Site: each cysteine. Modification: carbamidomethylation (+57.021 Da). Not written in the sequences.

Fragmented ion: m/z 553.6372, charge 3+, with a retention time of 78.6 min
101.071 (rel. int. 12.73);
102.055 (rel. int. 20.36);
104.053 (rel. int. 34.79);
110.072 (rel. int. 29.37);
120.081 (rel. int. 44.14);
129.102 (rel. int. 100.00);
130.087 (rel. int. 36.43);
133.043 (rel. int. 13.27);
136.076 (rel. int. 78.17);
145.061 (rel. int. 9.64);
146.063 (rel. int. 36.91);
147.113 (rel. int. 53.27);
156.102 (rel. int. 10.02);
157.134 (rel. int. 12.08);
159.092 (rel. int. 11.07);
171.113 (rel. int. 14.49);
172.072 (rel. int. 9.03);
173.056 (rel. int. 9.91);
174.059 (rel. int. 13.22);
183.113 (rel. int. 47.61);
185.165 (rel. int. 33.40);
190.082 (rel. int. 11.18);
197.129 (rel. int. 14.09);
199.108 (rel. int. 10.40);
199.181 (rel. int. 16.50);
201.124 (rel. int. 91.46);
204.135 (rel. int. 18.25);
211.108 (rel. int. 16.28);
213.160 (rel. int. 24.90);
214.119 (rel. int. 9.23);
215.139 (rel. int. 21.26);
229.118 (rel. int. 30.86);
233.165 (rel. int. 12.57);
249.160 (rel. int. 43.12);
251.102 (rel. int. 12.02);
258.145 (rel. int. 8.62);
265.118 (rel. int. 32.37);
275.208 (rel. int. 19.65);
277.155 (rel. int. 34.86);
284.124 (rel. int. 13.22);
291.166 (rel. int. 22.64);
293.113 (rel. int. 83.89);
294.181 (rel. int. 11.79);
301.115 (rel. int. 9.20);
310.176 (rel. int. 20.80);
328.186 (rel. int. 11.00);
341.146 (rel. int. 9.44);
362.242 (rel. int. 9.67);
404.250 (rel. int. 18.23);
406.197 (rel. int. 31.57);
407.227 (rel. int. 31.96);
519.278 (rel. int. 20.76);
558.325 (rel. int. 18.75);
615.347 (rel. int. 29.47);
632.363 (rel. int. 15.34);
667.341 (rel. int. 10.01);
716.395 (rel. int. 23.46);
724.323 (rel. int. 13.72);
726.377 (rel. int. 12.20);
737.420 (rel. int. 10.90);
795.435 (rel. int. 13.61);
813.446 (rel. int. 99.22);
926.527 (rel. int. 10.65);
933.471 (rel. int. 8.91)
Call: EVVLYEIPTGPGEKK (99%)
PTMs: none
Chemical formula: C76H123N17O24
Calculated mass: 1657.8927 Da
Precursor error: -1.8 ppm
Explained intensity: 49%
Cleavages seen: 10 of 14
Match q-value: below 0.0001
Precursor neutral mass: 1657.890 Da
Peaks accounted for: a(1) 102.06, y(1)-H2O 129.10, y(1)-NH3 130.09, Imm-Y 136.08, y(1) 147.11, a(2) 201.12, b(2)-H2O 211.11, b(2) 229.12, y(2) 275.21, int PGE 284.12, b(3)-H2O 310.18, b(3) 328.19, int GPGE 341.15, y(3) 404.25, int LYE 406.20, y(8)++ 407.23, int LYEI 519.28, y(5) 558.33, y(6) 615.35, y(7) 716.40, y(8)-H2O 795.44, y(8) 813.45, y(9) 926.53

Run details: The biological material was derived from Mus musculus. Recorded for this sample: fraction: SAX fraction pH 11. The proteins had been digested by trypsin. Note that fragmentation was by HCD.